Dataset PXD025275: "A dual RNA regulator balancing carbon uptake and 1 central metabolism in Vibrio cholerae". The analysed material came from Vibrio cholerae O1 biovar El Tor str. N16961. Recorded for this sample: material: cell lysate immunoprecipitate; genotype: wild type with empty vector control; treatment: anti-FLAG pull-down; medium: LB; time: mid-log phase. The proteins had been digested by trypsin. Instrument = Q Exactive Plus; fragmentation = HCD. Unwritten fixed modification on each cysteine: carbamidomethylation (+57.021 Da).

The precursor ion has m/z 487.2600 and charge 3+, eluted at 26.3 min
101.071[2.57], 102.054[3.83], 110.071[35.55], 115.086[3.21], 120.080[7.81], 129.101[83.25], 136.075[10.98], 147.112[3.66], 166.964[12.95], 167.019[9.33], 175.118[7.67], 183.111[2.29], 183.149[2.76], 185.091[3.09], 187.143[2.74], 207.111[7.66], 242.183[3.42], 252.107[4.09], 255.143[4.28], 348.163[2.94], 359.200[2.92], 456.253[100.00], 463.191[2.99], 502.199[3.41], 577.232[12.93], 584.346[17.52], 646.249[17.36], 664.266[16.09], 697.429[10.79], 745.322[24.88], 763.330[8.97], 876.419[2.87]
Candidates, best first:
1. (pyro)-QVHDNSVLKPSPR [confident, 99%]
Mods: cyclisation to pyroglutamate on the N-terminus
Elemental formula: C63H102N20O20
Calculated mass: 1458.7579 Da
Precursor error: +0.2 ppm
Bond coverage: 9 of 12
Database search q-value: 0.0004
Organism: Vibrio cholerae
Precursor neutral mass: 1458.758 Da
Annotation: y4 at 456.253 | H immonium at 110.071 | b7-18 at 745.322 | y5 at 584.346 | b6-18 at 646.249 | b6 at 664.266 | b5 at 577.232 | y6 at 697.429 | b7 at 763.330 | y1 at 175.118 | y2-17 at 255.143 | int. LK at 242.183 | int. PS at 185.091 | b4 at 463.191 | b3 at 348.163 | y3 at 359.200 | b8 at 876.419 | Q immonium at 101.071 | a2 at 183.111